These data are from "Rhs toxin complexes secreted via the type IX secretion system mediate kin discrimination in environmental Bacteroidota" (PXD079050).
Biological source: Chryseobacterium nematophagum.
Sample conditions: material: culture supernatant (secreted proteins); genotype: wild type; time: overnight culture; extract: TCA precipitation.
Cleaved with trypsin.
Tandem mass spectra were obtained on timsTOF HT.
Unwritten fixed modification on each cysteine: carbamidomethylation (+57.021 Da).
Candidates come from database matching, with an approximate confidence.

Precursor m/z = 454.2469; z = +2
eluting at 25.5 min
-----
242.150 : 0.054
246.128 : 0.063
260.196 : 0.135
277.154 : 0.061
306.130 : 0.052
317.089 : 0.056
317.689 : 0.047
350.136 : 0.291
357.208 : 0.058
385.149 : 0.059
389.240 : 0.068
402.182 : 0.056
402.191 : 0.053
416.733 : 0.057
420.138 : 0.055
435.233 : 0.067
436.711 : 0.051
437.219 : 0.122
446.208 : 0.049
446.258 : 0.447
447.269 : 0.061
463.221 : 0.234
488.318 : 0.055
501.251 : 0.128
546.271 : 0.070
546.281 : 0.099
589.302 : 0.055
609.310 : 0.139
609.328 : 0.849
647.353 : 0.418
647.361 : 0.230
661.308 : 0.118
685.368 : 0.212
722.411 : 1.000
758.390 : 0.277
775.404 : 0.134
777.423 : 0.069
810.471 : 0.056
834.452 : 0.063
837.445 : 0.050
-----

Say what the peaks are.
y2 260.196 | y3 389.240 | y4 446.258 | y5 609.328 | y6 722.411 | y7-H2O(2+) 416.733 | b5-H2O 501.251 | int(QI) 242.150 | int(IY) 277.154 | int(YGE) 350.136 | int(IYGE) 463.221

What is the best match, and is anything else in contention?
GQIYGEIK (0.99)

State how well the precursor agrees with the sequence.
Error in ppm: -2.0 (calculated m/z 454.2478).